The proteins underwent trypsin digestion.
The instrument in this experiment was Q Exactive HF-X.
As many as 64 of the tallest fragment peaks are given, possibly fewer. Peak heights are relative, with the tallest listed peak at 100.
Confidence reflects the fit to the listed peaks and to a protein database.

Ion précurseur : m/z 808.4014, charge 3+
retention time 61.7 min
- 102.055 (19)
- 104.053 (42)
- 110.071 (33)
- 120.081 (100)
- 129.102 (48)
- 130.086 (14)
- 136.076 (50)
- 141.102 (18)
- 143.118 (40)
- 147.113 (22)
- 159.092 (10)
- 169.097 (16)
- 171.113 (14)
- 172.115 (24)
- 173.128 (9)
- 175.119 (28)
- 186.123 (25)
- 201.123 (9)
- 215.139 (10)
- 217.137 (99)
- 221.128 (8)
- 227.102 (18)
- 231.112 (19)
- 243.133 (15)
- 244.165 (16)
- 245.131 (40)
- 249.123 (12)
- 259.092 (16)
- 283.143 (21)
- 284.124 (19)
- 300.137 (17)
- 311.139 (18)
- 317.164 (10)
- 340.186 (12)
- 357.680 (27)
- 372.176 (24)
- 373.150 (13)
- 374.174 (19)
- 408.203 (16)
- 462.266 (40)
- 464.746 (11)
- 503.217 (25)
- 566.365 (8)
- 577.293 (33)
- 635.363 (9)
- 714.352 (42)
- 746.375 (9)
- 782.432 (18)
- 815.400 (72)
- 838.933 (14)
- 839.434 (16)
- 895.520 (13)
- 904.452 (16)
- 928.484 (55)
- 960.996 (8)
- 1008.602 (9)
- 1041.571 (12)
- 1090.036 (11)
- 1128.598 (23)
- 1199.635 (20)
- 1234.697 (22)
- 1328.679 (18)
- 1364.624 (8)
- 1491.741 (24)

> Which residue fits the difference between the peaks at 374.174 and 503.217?
For a gap of 129.043, the match is glutamate (E), with residue mass 129.043.

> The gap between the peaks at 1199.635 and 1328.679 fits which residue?
A residue mass of 129.043, that of glutamate (E), matches the observed gap of 129.044.

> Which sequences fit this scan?
MLEEIMK[Carbamidomethyl]YEASILTHDSSIR (90%)

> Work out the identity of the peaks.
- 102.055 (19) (immonium E)
- 104.053 (42) (immonium M)
- 110.071 (33) (immonium H)
- 120.081 (100) (unassigned)
- 129.102 (48) (unassigned)
- 130.086 (14) (unassigned)
- 136.076 (50) (immonium Y)
- 141.102 (18) (unassigned)
- 143.118 (40) (unassigned)
- 147.113 (22) (unassigned)
- 159.092 (10) (unassigned)
- 169.097 (16) (unassigned)
- 171.113 (14) (unassigned)
- 172.115 (24) (unassigned)
- 173.128 (9) (internal-SI-28)
- 175.119 (28) (y1)
- 186.123 (25) (unassigned)
- 201.123 (9) (internal-SI)
- 215.139 (10) (internal-LT)
- 217.137 (99) (a2)
- 221.128 (8) (unassigned)
- 227.102 (18) (unassigned)
- 231.112 (19) (unassigned)
- 243.133 (15) (internal-LE)
- 244.165 (16) (unassigned)
- 245.131 (40) (b2)
- 249.123 (12) (unassigned)
- 259.092 (16) (internal-EE)
- 283.143 (21) (unassigned)
- 284.124 (19) (unassigned)
- 300.137 (17) (unassigned)
- 311.139 (18) (unassigned)
- 317.164 (10) (internal-MK[Carbamidomethyl])
- 340.186 (12) (unassigned)
- 357.680 (27) (y6^2)
- 372.176 (24) (internal-LEE)
- 373.150 (13) (unassigned)
- 374.174 (19) (b3)
- 408.203 (16) (y7^2)
- 462.266 (40) (y4)
- 464.746 (11) (y8^2)
- 503.217 (25) (b4)
- 566.365 (8) (unassigned)
- 577.293 (33) (y5)
- 635.363 (9) (unassigned)
- 714.352 (42) (y6)
- 746.375 (9) (y13^2)
- 782.432 (18) (unassigned)
- 815.400 (72) (y7)
- 838.933 (14) (y14^2)
- 839.434 (16) (y14^2+i)
- 895.520 (13) (unassigned)
- 904.452 (16) (y15^2)
- 928.484 (55) (y8)
- 960.996 (8) (y16^2)
- 1008.602 (9) (unassigned)
- 1041.571 (12) (y9)
- 1090.036 (11) (y18^2)
- 1128.598 (23) (y10)
- 1199.635 (20) (y11)
- 1234.697 (22) (unassigned)
- 1328.679 (18) (y12)
- 1364.624 (8) (b11-18)
- 1491.741 (24) (y13)

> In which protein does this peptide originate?
Fibrinogen gamma chain (FGG, P02679, Homo sapiens), residues 115 to 134.

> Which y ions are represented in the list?
y1, y4, y5, y6, y7, y8, y9, y10, y11, y12, y13, y14, y15, y16 and y18.